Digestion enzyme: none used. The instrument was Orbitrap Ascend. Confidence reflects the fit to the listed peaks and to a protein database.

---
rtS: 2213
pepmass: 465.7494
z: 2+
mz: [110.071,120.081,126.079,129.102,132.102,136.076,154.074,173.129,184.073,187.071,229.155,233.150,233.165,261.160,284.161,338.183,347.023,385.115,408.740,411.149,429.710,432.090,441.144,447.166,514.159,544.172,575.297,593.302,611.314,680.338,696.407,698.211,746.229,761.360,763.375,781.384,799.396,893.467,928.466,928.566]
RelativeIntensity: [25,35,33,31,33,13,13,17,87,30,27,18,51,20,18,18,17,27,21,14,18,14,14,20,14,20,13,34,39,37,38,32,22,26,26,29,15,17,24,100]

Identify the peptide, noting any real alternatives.
SLHTTASTL (very strong)

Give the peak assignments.
611.314	b6
680.338	b7-H2O
593.302	b6-H2O
132.102	y1
781.384	b8-H2O
110.071	immonium H
233.150	y2
338.183	b3
173.129	a2
799.396	b8

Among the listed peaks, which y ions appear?
y1 and y2.

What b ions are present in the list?
b3, b6 and b8.

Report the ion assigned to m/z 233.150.
The ion at m/z 233.150 is y2, corresponding to the last 2 residues (TL), charge 1+.

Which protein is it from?
Palladin (PALLD, Q8WX93), residues 1059 to 1067.